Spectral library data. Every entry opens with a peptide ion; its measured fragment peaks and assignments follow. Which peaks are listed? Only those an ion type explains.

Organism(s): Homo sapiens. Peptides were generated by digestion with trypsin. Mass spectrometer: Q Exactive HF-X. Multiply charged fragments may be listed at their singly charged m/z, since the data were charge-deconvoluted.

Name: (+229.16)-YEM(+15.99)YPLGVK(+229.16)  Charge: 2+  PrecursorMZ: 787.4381
136.08  76 (Y immonium), 230.17  999 (cleaved tag), 268.17  29 (internal-PLG), 365.24  233 (a1), 376.28  382 (y1),
393.23  192 (b1), 475.35  69 (y2), 494.28  127 (a2), 522.28  320 (b2), 532.37  230 (y3),
605.31  213 (b3-CH4SO), 645.45  46 (y4), 669.31  74 (b3), 742.50  485 (y5), 768.38  214 (b4-CH4SO),
804.38  31 (a4), 832.38  53 (b4), 905.57  89 (y6), 978.52  56 (b6-CH4SO), 988.61  79 (y7-CH4SO),
1035.54  59 (b7-CH4SO), 1117.65  59 (y8-CH4SO), 1134.60  44 (b8-CH4SO), 1573.88  192 (p)
Certainty: confident

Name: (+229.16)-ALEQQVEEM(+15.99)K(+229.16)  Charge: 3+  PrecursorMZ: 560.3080
101.07  364 (Q immonium), 102.06  185 (E immonium), 230.17  556 (cleaved tag), 273.21  79 (a1), 301.21  290 (b1),
376.28  495 (y1), 386.30  62 (a2), 414.29  691 (b2), 459.31  238 (y2-CH4SO), 523.31  119 (y2),
543.34  999 (b3), 588.36  287 (y3-CH4SO), 643.40  107 (a4), 652.36  81 (y3), 671.40  614 (b4),
717.40  410 (y4-CH4SO), 771.46  118 (a5), 781.40  119 (y4), 799.45  369 (b5), 816.47  88 (y5-CH4SO)
Certainty: confident